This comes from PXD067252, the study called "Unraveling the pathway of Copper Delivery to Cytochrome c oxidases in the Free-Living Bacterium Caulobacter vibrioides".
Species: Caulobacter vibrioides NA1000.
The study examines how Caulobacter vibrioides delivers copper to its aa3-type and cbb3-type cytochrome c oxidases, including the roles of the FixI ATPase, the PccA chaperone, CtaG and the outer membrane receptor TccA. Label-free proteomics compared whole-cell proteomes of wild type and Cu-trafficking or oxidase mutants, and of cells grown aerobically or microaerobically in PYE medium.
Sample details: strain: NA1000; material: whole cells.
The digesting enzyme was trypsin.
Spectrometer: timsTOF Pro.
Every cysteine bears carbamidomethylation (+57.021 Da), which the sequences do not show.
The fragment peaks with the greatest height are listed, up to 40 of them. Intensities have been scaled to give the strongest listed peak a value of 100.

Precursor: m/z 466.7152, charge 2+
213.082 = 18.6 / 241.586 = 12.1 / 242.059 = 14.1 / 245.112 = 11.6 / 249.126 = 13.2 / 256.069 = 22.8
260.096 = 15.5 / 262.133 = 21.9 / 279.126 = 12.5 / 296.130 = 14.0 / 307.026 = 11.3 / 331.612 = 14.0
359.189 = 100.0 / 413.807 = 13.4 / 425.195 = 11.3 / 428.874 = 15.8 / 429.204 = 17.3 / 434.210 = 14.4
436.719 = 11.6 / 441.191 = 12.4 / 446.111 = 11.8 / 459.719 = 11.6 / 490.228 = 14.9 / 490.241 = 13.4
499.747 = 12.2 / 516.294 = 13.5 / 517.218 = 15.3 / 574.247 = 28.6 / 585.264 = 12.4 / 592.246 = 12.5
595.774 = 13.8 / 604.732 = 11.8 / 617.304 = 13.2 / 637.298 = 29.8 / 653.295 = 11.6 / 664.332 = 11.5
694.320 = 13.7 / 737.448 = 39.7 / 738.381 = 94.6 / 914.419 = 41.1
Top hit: GHTFMPDK (fairly confident)
Calculated mass: 931.4222 Da; Error: -6.8 ppm; Matched intensity: 34%; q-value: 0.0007; From protein: MutT/nudix family phosphohydrolase (CCNA_02541, A0A0H3CA18); Protein's organism: Caulobacter vibrioides
Assignments:
y(2)-NH3: 245.11
y(2): 262.13
b(3): 296.13
y(3): 359.19
b(4)-H2O: 425.20
y(7)-H2O++: 429.20
y(4): 490.23
internal HTFM: 517.22
b(5): 574.25
y(5): 637.30
b(6)-H2O: 653.30